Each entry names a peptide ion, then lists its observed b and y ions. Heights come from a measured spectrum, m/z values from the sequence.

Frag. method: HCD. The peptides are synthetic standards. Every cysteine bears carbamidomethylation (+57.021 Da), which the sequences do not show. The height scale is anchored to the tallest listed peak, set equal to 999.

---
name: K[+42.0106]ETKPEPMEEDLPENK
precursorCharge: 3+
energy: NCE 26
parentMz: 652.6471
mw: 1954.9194
m_z: [147.1128,201.1052,244.1292,261.1557,300.1554,378.2003,390.1983,401.2031,426.7267,487.2511,492.2469,529.2980,556.7682,600.3351,601.2739,621.2896,678.8030,714.3216,715.3621,735.3450,755.3934,778.3691,828.8929,844.4047,893.4142,973.4473,983.4866,1104.4878,1112.5293,1201.5405,1356.5988,1427.6359]
rel_int: [80,30,80,230,250,70,20,100,490,999,300,50,330,320,390,160,519,120,380,80,509,20,230,500,90,519,190,120,110,90,90,50]
assignment: ["y1","b3^2","y4^2","y2","b2","b6^2","y3","b3","b7^2","y4","b8^2","b4","b9^2","y5","y10^2","b10^2","b11^2","y12^2","y6","b12^2","b6","y13^2","y14^2","y7","y15^2","y8","b8","y9","b9","y10","b11","y12"]

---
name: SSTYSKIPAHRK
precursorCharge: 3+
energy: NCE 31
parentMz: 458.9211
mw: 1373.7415
m_z: [175.0713,220.6400,276.1190,303.2139,304.6850,327.6583,361.2270,425.2745,439.1823,440.2728,468.7905,511.3099,526.2144,550.3222,600.8460,608.3627,644.3621,654.3093,721.4468,767.3934,849.5417,936.5737]
rel_int: [170,20,20,30,300,10,40,30,20,80,280,80,20,330,440,999,140,30,130,40,20,30]
assignment: ["b2","y3^2","b3","y2","y5^2","b6^2","y6^2","y7^2","b4","y3","y8^2","y4","b5","y9^2","y10^2","y5","y11^2","b6","y6","b7","y7","y8"]

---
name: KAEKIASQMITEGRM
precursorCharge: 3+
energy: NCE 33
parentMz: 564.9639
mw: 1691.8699
m_z: [150.0583,200.1394,306.1594,329.1819,353.6812,363.1809,364.7187,428.7480,457.2769,492.2235,494.2682,550.8102,570.3610,593.2712,641.3981,682.8549,706.3552,728.4301,747.3762,772.4167,782.8947,837.3957,856.4887,965.4543,987.5292,1052.4863,1123.5234,1236.6075]
rel_int: [50,20,20,70,20,230,40,40,50,210,70,20,40,999,60,20,450,30,20,20,60,260,70,20,130,40,40,10]
assignment: ["y1","b2","y2","b3","y6^2","y3","b7^2","b8^2","b4","y4","b9^2","b10^2","b5","y5","b6","y12^2","y6","b7","y13^2","b14^2","y14^2","y7","b8","y8","b9","y9","y10","y11"]

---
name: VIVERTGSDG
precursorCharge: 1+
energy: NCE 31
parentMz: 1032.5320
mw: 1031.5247
m_z: [213.1598,312.2282,592.2686,597.3719,842.4730,957.5000]
rel_int: [60,60,200,120,30,999]
assignment: ["b2","b3","y6","b5","b8","b9"]

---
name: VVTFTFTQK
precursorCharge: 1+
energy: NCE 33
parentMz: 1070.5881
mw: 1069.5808
m_z: [147.1128,199.1441,275.1714,300.1918,376.2191,447.2602,523.2875,548.3079,624.3351,695.3763,771.4036,796.4240,872.4512,971.5197]
rel_int: [130,320,280,529,999,180,889,330,789,110,380,120,609,100]
assignment: ["y1","b2","y2","b3","y3","b4","y4","b5","y5","b6","y6","b7","y7","y8"]

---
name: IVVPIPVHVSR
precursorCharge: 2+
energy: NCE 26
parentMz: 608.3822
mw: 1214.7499
m_z: [213.1598,312.2282,347.7034,404.2454,409.2809,452.7718,498.2783,502.3060,522.3650,694.3995,807.4835,904.5363,1003.6047]
rel_int: [809,180,280,30,30,559,20,519,10,490,40,999,120]
assignment: ["b2","b3","y6^2","y7^2","b4","y8^2","y4","y9^2","b5","y6","y7","y8","y9"]

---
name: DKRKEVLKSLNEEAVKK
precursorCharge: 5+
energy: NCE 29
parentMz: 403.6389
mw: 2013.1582
m_z: [147.1128,187.6417,223.1603,244.1292,264.6663,275.2078,287.6816,329.1876,333.2100,339.8574,352.2029,362.2206,374.2762,378.7218,399.9153,400.2303,409.2243,435.2638,437.9296,445.3133,465.7664,480.9438,499.3113,509.2824,523.9580,542.8273,547.6370,574.3559,599.3693,656.3908,703.3985,720.9121,756.4363,785.4334,817.4414,869.5203]
rel_int: [457,48,169,24,48,325,36,60,48,60,60,84,205,72,24,999,217,253,60,277,84,180,193,156,144,60,48,108,48,84,72,84,36,72,72,48]
assignment: ["y1","y3^2","y4^2","b2","b4^2","y2","y5^2","b5^2","b8^3","y9^3","y6^2","b9^3","y3","b6^2","b10^3","b3","y7^2","b7^2","b11^3","y4","y8^2","b12^3","b8^2","y9^2","b13^3","b9^2","b14^3","y5","b10^2","b11^2","y6","b12^2","b6","b13^2","y7","b7"]

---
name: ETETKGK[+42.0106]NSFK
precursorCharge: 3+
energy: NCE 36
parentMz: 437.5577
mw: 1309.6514
m_z: [147.1128,231.0975,294.1812,381.2133,425.7427,476.2665,495.2562,540.7878,665.3617,722.3832,850.4781,951.5258]
rel_int: [420,100,210,230,320,260,280,40,100,999,130,30]
assignment: ["y1","b2","y2","y3","y7^2","y8^2","y4","y9^2","y5","y6","y7","y8"]

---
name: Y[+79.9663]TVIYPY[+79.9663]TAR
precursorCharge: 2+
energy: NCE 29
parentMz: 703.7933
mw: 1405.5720
m_z: [175.1190,344.1467,345.0846,425.6784,444.1530,557.2371,687.2862,850.3495,963.4335,1062.5020]
rel_int: [60,40,130,80,250,110,779,999,470,110]
assignment: ["y1","y5^2","b2","y6^2","b3","b4","y5","y6","y7","y8"]

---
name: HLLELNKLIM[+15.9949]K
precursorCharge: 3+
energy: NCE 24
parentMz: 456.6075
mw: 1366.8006
m_z: [147.1128,251.1503,260.6618,294.1482,324.7093,364.2343,381.7307,407.2323,424.7531,438.2728,481.2951,493.2769,502.7941,520.3163,537.8372,559.3361,606.3610,611.3549,615.8781,648.4113,720.4039,762.4542,848.4988]
rel_int: [264,617,59,206,176,118,176,470,59,558,294,764,118,764,294,999,500,353,823,264,353,147,88]
assignment: ["y1","b2","y4^2","y2","y5^2","b3","y6^2","y3","b7^2","y7^2","b8^2","b4","y8^2","y4","b9^2","y9^2","b5","b10^2","y10^2","y5","b6","y6","b7"]

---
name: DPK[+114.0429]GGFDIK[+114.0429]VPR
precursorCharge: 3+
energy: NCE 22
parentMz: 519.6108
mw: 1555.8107
m_z: [175.1190,213.0870,272.1717,307.1927,358.6718,363.7347,371.2401,416.1852,421.2481,455.2249,472.7272,494.7823,512.2463,523.2931,551.8038,569.2678,593.7962,613.3780,643.3304,672.8727,716.3362,721.3992,726.4621,831.3632,841.4890,944.4472]
rel_int: [52,42,739,510,31,655,843,156,198,375,125,73,52,83,437,52,676,999,458,333,239,52,114,614,62,364]
assignment: ["y1","b2","y2","y4^2","b6^2","y5^2","y3","b7^2","y6^2","b3","b8^2","y7^2","b4","y8^2","y9^2","b5","b9^2","y4","b10^2","y10^2","b6","y11^2","y5","b7","y6","b8"]

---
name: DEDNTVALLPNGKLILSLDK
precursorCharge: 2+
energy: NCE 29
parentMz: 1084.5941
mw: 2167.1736
m_z: [147.1128,245.0768,262.1397,360.1038,375.2238,462.2558,474.1467,575.1943,575.3399,599.3637,674.2628,688.4240,745.2999,747.9663,797.5005,801.5081,848.0244,858.3840,905.0458,962.5593,971.4680,986.6245,1027.0806,1100.6674,1197.7201,1310.8042,1423.8883,1494.9254]
rel_int: [55,37,74,37,55,166,55,222,130,37,111,55,148,74,55,37,37,148,74,55,92,37,37,37,999,259,111,111]
assignment: ["y1","b2","y2","b3","y3","y4","b4","b5","y5","y11^2","b6","y6","b7","y14^2","y15^2","y7","y16^2","b8","y17^2","y18^2","b9","y9","y19^2","y10","y11","y12","y13","y14"]

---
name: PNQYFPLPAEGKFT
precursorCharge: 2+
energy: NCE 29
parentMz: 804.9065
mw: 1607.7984
m_z: [120.0655,212.1030,267.1339,340.1616,452.2504,503.2249,581.2930,650.2933,652.3301,747.3461,749.3828,860.4301,862.4669,959.5197,1028.5200,1106.5880,1157.5626,1269.6514,1397.7100]
rel_int: [100,330,60,629,140,370,80,360,130,80,999,250,90,929,70,430,90,190,90]
assignment: ["y1","b2","y2","b3","y4","b4","y5","b5","y6","b6","y7","b7","y8","y9","b9","y10","b10","y11","y12"]